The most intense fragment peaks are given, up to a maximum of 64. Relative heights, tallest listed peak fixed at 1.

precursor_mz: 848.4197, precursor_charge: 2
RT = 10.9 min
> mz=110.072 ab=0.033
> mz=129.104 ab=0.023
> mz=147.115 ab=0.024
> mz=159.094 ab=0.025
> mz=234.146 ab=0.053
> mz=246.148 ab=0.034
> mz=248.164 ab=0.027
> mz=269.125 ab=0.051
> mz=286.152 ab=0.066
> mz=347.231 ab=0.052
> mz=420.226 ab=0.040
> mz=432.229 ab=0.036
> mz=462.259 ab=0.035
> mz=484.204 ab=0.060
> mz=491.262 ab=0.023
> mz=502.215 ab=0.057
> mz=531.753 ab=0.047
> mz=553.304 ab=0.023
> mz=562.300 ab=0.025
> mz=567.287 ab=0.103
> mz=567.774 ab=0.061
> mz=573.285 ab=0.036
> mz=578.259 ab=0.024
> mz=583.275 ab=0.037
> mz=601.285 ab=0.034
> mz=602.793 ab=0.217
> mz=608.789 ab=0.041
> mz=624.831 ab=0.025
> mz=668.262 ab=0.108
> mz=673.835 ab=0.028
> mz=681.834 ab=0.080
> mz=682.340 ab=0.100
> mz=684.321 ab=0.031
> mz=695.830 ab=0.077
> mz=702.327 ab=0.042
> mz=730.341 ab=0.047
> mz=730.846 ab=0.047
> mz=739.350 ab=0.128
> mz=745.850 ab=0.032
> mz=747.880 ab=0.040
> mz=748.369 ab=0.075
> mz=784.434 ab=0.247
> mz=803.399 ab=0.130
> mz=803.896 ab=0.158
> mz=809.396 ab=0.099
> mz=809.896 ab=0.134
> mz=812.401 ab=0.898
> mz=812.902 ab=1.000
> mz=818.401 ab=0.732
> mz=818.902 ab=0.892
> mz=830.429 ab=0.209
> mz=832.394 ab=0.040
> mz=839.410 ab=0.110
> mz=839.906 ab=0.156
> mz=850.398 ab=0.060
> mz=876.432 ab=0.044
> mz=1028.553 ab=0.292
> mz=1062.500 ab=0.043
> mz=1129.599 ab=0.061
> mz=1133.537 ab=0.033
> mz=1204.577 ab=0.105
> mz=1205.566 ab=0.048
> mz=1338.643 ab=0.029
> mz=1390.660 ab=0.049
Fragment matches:
110.072 → imm H
624.831 → y14-H2O 2+
668.262 → b6
839.410 → parent-H2O 2+
839.906 → parent-NH3 2+
1028.553 → y12
1129.599 → y13
Candidates, best first:
- NDAEHTPAGATGAGGTLR (0.60)
Observed mass: 1694.825 Da

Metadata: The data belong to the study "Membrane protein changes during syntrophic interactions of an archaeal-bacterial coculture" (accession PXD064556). Species listed for the study: Nitratidesulfovibrio vulgaris str. Hildenborough and Methanococcus maripaludis S2. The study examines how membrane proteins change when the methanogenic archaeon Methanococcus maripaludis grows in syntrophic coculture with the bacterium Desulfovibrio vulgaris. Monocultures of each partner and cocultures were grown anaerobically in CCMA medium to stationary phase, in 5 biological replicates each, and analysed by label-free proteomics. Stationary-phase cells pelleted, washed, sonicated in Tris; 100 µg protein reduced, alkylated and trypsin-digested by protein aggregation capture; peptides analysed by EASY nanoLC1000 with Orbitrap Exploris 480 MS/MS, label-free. Sample details: material: whole cells; medium: CCMA medium, anaerobic, 37 °C; time: stationary phase. The protease here was trypsin. Mass spectrometer: Orbitrap Exploris 480. Fragmentation method: HCD.